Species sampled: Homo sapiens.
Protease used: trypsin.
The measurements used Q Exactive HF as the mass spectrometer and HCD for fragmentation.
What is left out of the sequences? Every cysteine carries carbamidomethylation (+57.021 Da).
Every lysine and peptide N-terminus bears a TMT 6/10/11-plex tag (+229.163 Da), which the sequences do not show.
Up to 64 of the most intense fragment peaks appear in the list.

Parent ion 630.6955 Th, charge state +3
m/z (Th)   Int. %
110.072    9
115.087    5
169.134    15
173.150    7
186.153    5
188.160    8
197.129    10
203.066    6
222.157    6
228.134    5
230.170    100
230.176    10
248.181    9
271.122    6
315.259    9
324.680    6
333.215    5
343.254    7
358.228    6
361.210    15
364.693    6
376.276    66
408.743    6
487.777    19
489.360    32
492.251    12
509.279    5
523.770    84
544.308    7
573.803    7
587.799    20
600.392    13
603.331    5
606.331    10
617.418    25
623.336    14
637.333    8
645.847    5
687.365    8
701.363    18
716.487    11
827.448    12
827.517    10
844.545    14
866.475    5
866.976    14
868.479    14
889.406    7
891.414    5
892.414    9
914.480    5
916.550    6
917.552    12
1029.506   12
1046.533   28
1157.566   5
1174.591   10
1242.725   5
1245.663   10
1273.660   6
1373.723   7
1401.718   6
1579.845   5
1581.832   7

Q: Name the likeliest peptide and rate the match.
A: MMRPVSDQVQIK (confidence 99%)

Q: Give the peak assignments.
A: y1 376.276 | y2 489.360 | y3 617.418 | y4 716.487 | y5 844.545 | y9 1242.725 | b1 361.210 | b2 492.251 | b3^2 324.680 | b7 1046.533 | b7^2 523.770 | b8 1174.591 | b8^2 587.799 | b9 1273.660 | b9^2 637.333 | b10 1401.718 | b10^2 701.363 | y3-17 600.392 | y5-17 827.517 | b4-17^2 364.693 | b5-17 827.448 | b6-17 914.480 | b7-17 1029.506 | b8-17 1157.566 | a1 333.215 | a9 1245.663 | a10 1373.723 | int PV-28 169.134 | int PV 197.129 | int SD 203.066 | int QV 228.134 | cleaved tag 230.170

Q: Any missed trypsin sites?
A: No.

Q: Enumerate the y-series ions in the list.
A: y1, y2, y3, y4, y5 and y9.

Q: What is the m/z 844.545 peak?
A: m/z 844.545 is y5: the last 5 residues (QVQIK), charge 1+.

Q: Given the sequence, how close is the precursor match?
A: Error in ppm: +0.7 (calculated m/z 630.6950).